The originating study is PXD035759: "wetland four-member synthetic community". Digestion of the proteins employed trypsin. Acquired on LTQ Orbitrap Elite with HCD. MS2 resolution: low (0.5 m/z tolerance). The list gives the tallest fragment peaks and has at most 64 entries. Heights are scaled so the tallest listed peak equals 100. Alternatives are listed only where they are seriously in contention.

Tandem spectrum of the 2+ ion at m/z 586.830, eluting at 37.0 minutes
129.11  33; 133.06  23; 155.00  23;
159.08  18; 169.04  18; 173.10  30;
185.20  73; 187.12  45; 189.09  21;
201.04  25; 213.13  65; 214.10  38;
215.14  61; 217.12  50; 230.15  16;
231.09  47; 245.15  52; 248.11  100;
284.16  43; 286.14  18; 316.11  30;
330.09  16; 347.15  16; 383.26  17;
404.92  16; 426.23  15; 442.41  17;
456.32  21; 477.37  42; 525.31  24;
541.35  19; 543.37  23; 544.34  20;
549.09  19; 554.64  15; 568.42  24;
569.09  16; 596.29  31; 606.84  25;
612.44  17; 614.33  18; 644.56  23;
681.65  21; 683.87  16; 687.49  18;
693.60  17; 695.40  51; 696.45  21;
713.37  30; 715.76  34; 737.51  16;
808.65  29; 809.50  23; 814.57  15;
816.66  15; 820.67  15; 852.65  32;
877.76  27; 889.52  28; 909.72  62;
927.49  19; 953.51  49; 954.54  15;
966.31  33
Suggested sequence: VIAVTGATLVND
Match confidence: very high, 99%
Other candidates: n/a
Modified residues: none
Elemental formula: C51H89N13O18
Calculated mass: 1171.6449 Da
Share of listed intensity explained: 29%
Backbone bonds with an ion: 8 of 11
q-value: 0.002
Protein match: SLH domain-containing protein (Ccel_3398, B8I1Q1)
Position in protein: 587-598
Termini: one end was not made by the enzyme
Residues whose order the peaks leave open: V1-I2, T5-G6, N11-D12
Fragment assignments: 185.20 [a2]; 213.13 [b2]; 248.11 [y2]; 284.16 [b3]; 330.09 [y3-NH3]; 347.15 [y3]; 383.26 [b4]; 456.32 [a5]; 541.35 [b6]; 612.44 [b7]; 614.33 [y6-H2O]; 695.40 [b8-H2O]; 696.45 [b8-H2O iso1]; 713.37 [b8]; 889.52 [y9]